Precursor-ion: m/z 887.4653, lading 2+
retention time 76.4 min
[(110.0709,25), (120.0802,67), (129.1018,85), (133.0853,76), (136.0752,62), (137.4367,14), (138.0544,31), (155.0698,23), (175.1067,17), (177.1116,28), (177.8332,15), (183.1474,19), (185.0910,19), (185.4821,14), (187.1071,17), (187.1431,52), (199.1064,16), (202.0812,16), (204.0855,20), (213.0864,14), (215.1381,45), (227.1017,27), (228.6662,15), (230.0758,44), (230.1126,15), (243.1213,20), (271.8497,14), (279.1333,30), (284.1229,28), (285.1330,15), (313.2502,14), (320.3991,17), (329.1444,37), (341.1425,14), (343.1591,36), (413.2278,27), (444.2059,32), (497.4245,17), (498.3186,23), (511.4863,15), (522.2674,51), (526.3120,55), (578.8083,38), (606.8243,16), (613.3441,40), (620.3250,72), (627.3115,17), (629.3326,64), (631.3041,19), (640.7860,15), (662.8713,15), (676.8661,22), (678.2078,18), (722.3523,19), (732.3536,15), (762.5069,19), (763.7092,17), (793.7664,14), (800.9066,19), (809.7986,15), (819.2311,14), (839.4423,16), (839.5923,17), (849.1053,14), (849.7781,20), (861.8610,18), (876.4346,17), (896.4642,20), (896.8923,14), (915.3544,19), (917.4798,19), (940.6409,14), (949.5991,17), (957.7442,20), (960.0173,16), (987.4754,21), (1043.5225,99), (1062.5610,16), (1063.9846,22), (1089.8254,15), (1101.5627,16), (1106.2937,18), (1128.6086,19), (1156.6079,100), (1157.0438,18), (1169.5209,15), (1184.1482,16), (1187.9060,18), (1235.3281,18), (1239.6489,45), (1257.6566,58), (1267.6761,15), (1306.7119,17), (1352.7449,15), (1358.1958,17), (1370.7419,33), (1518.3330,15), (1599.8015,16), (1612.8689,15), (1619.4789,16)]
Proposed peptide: KFHISPEGFLTINDVG
Probability: 99%
Molecular formula: C82H124N20O24
Organism: Homo sapiens
Measured neutral mass: 1772.916 Da
Order not fixed by the main ion series: K1-H3, P6-E7, N13-D14, V15-G16
Ion assignments: 110.0709 -> Imm-H, 120.0802 -> Imm-F, 175.1067 -> y2, 284.1229 -> int(PEG), 329.1444 -> int(NDV), 343.1591 -> int(IND), 413.2278 -> b3, 444.2059 -> int(TIND), 498.3186 -> a4, 522.2674 -> b9^2, 526.3120 -> b4, 578.8083 -> b10^2, 613.3441 -> b5, 620.3250 -> b11-H2O^2, 629.3326 -> b11^2, 676.8661 -> b12-H2O^2, 839.4423 -> b7, 896.4642 -> b8, 1043.5225 -> b9, 1128.6086 -> a10, 1156.6079 -> b10, 1239.6489 -> b11-H2O, 1257.6566 -> b11, 1370.7419 -> b12, 1599.8015 -> b14

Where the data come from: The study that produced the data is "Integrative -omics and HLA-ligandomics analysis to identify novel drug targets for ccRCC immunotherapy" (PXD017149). Sample species: Homo sapiens. Sample details: material: tumor tissue; clinical group: clear cell renal cell carcinoma; extract: HLA class II peptides (Tü39 and L243 immunoprecipitation). Digestion protocol: none (no protease). Instrument and fragmentation method: LTQ Orbitrap, HCD.